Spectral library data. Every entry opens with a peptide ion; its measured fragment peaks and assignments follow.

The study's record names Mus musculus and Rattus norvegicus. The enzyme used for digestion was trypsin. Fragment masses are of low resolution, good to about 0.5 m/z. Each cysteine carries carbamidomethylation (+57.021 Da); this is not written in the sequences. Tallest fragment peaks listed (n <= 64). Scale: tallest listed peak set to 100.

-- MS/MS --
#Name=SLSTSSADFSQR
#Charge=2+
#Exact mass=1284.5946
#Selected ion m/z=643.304
243.0 : 5, 303.3 : 14 (y2), 344.8 : 6, 349.9 : 4, 371.2 : 4 (b4-H2O), 390.2 : 24 (y3), 422.3 : 6, 432.5 : 4, 440.2 : 9, 449.2 : 5,
458.4 : 5 (b5-H2O), 476.3 : 21 (b5), 477.5 : 6 (b5 isotope), 479.2 : 7, 485.8 : 5, 503.5 : 8, 512.3 : 5, 525.5 : 14, 527.4 : 6, 534.2 : 23,
537.2 : 29 (y4), 543.3 : 58 (y10²⁺), 562.2 : 10, 572.3 : 6, 580.2 : 21, 585.3 : 6, 590.2 : 15, 598.3 : 9, 607.6 : 6, 612.0 : 5,
616.2 : 66, 616.9 : 16, 625.2 : 100, 625.9 : 92, 628.1 : 5, 631.1 : 19, 631.7 : 8, 634.4 : 60, 635.1 : 6, 652.3 : 55 (y5),
653.5 : 6 (y5 isotope), 677.6 : 5, 723.3 : 32 (y6), 724.3 : 11 (y6 isotope), 757.1 : 10, 774.7 : 8, 786.3 : 5, 787.2 : 8, 795.7 : 5, 810.4 : 50 (y7),
811.6 : 7 (y7 isotope), 820.4 : 10, 860.4 : 8, 873.2 : 10, 896.6 : 19 (b9), 897.5 : 55 (y8), 965.3 : 7, 970.2 : 6, 983.3 : 5 (b10), 998.4 : 13 (y9),
1050.0 : 6, 1085.6 : 54 (y10), 1086.7 : 11 (y10 isotope), 1111.4 : 11 (b11)
Estimated probability: 99%

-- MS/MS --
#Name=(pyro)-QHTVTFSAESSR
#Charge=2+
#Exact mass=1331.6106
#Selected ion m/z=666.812
221.2 : 1 (a2), 249.1 : 4 (b2), 262.2 : 1 (y2), 332.2 : 6, 349.2 : 5 (y3), 350.1 : 8 (b3), 377.2 : 3, 403.2 : 9, 405.2 : 3, 413.2 : 1,
421.3 : 5 (a4), 431.2 : 12 (b4-H2O), 449.2 : 11 (b4), 478.2 : 6 (y4), 514.4 : 4, 532.3 : 14 (b5-H2O), 533.6 : 1, 549.3 : 7 (y5), 550.3 : 6 (b5), 636.3 : 31 (y6),
637.3 : 2 (y6 isotope), 640.3 : 1, 644.5 : 1, 648.9 : 8, 651.3 : 1, 657.9 : 100 (p-H2O²⁺), 679.3 : 9 (b6-H2O), 680.2 : 1 (b6-H2O isotope), 697.4 : 1 (b6), 766.4 : 6,
783.4 : 30 (y7), 784.5 : 3, 837.2 : 4, 866.5 : 1 (y8-H2O), 884.4 : 68 (y8), 885.4 : 8 (y8 isotope), 966.7 : 1, 983.5 : 9 (y9), 984.5 : 6 (b9), 1071.5 : 1 (b10),
1084.5 : 9 (y10)
Estimated probability: 99%